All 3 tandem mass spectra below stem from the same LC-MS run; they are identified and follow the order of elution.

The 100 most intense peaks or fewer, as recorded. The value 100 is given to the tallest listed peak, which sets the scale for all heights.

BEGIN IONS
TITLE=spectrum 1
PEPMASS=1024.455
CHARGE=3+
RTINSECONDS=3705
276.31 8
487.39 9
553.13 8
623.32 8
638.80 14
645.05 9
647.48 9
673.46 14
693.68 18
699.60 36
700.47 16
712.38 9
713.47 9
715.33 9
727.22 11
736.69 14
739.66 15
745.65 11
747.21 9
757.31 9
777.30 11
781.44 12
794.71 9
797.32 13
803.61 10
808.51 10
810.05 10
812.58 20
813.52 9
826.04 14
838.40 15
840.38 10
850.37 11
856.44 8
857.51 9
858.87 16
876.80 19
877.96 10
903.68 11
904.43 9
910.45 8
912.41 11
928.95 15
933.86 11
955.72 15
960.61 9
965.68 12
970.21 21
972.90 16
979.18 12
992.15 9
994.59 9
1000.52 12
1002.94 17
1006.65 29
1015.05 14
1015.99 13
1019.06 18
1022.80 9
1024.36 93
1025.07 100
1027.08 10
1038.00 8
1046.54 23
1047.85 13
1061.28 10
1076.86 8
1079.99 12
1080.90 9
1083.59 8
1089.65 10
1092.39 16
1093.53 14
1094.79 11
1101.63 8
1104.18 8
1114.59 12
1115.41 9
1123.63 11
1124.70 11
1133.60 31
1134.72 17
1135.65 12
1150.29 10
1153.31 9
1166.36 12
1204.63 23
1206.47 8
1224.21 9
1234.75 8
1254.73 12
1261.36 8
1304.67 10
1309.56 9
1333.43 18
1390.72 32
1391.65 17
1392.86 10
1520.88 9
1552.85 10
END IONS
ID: GAMM(+15.99)GC(+57.02)SNPHPHC(+57.02)QVWASSFLPDIAQR selected as M+1 (0.85)
What each peak is: y4 at 487.39, y7 at 812.58, y9 at 1046.54, y10 at 1133.60, y11 at 1204.63, y12 at 1390.72, y13^2 at 745.65, y17^2 at 1006.65, y19^2 at 1123.63, y21^2 at 1224.21, b12^2 at 647.48, b13^2 at 727.22, b16^2 at 933.86, y7+i at 813.52, y10+i at 1134.72, y12+i at 1391.65

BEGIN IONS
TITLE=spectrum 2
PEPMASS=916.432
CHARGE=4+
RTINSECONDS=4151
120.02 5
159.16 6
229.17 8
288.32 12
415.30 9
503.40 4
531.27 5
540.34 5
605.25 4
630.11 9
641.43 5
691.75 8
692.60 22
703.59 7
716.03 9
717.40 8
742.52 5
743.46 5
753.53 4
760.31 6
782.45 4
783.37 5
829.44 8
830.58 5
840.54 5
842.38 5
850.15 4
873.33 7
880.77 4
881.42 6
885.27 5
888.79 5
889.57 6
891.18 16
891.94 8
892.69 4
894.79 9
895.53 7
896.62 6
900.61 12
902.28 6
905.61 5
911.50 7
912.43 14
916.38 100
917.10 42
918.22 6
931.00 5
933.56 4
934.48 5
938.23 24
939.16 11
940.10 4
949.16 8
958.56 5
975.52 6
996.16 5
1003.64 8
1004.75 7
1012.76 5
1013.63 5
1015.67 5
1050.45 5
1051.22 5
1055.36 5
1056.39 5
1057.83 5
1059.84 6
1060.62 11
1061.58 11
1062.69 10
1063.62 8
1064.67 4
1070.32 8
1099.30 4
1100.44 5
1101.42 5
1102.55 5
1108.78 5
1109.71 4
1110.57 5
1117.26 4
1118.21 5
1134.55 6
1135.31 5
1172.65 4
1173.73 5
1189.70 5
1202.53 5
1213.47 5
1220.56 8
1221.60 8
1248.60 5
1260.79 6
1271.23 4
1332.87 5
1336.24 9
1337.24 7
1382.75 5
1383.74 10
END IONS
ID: NNWTLLSYPGAGHLIEPPYSPLC(+57.02)C(+57.02)ASTTHDLR and a sodium ion in place of a proton (+21.982 Da), position not fixed by the fragments (0.90)
What each peak is: y2 at 288.32, y4 at 540.34, y5 at 641.43, y8 at 900.61, y9 at 1060.62, y10 at 1220.56, y12^2 at 716.03, y15^2 at 889.57, y16^2 at 938.23, y17^2 at 1013.63, y18^2 at 1070.32, y24^2 at 1336.24, y24^3 at 891.18, b2 at 229.17, b3 at 415.30, b20^2 at 1117.26, b8-17 at 975.52, a11 at 1189.70, y7 or b7 at 829.44, precursor-18^4 at 912.43, immonium W at 159.16

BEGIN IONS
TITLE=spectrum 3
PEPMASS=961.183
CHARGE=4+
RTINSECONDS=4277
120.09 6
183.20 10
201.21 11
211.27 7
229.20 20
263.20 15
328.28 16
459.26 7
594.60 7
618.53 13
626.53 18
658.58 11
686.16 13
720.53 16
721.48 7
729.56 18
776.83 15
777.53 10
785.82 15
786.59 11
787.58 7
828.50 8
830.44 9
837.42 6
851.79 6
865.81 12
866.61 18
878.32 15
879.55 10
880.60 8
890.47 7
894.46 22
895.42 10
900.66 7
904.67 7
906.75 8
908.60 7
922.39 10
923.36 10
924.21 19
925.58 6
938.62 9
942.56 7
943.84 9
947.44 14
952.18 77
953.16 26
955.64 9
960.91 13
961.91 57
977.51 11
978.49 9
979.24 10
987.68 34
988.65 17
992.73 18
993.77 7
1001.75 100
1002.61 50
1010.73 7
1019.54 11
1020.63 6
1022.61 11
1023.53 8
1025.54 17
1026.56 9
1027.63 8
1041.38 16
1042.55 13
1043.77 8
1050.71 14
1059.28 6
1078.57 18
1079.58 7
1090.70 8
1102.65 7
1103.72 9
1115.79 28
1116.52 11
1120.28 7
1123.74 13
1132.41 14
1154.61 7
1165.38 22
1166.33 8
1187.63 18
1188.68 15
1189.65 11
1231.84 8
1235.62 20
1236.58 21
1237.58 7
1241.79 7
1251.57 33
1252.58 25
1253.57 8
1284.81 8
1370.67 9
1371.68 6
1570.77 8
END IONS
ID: AFITHAGSHGVYESIC(+57.02)N(+0.98)GVPMVMMPLFGDQM(+15.99)DNAK (0.90)
What each peak is: y7 at 837.42, y8 at 894.46, y9 at 1041.38, y10 at 1154.61, y11 at 1251.57, y11^2 at 626.53, y22^2 at 1236.58, b9 at 922.39, b11 at 1078.57, b12 at 1241.79, b13 at 1370.67, b13^2 at 686.16, b14^2 at 729.56, b15 at 1570.77, b15^2 at 785.82, b17^2 at 923.36, b18^2 at 952.18, b19^2 at 1001.75, b21^2 at 1115.79, b2-18 or y2-17 at 201.21, immonium F at 120.09, y8+i at 895.42, y9+i at 1042.55, b11+i at 1079.58, y11+i at 1252.58, b13+i at 1371.68

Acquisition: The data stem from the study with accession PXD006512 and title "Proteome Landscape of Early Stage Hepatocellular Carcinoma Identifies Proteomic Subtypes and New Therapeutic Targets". Organism: Homo sapiens. The digest was prepared with trypsin. Instrument used: Orbitrap Fusion. Fragmentation used: HCD. The fragment scans are low resolution (about ±0.5 m/z).